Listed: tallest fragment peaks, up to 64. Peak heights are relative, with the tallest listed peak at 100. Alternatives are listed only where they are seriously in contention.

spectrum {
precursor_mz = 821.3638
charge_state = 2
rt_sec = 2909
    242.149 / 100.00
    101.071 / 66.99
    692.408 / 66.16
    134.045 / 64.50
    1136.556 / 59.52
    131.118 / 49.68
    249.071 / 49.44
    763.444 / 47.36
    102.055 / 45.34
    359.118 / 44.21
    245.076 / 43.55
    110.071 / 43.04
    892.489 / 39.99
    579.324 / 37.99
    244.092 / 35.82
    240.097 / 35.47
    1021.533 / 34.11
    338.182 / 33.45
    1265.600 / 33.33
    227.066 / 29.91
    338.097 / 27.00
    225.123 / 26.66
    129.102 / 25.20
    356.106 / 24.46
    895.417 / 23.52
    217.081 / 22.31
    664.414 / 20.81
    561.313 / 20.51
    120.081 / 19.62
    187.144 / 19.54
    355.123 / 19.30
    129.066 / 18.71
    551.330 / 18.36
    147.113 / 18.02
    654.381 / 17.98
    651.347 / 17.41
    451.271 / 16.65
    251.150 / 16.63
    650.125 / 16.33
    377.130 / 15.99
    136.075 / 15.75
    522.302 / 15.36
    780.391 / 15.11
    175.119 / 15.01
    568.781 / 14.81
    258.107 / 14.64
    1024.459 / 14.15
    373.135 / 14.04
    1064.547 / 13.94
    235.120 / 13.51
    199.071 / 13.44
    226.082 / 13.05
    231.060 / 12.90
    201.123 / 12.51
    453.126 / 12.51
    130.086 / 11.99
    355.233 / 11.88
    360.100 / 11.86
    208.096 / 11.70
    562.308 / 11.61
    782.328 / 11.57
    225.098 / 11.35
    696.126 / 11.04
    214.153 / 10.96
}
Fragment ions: y1 134.045; y2 249.071; y3 377.130; b2 242.149; b3 355.233; b5 579.324; b6 692.408; b7 763.444; b8 892.489; b9 1021.533; b10 1136.556; b10++ 568.781; b11 1265.600; y2-H2O 231.060; y3-H2O 359.118; y3-NH3 360.100; b2-NH3 225.123; b5-H2O 561.313; a2 214.153; a5 551.330; a6 664.414; internal LS 201.123; internal ED-CO 217.081; internal SH 225.098; internal ED-H2O 227.066; internal EQ-H2O 240.097; internal QD 244.092; internal ED 245.076; internal HL 251.150; internal EQ 258.107; internal LSH 338.182; internal DEQ-H2O 355.123; internal DEQ 373.135; Q immonium 101.071; E immonium 102.055; H immonium 110.071
Possible identities:
1. LQLSHLAEEDEQDD	99%
Formula: C67H104N18O30 | Calculated mass: 1640.7166 Da | Error: -2.1 ppm | Matched intensity: 71% | Bonds covered: 11 of 13 | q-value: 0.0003 | Observed mass: 1640.713 Da | Order taken from the database: L1-Q2, S4-H5

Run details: Biological source: Drosophila melanogaster. Enzymatic digestion was performed using trypsin. Setup: Q Exactive, HCD.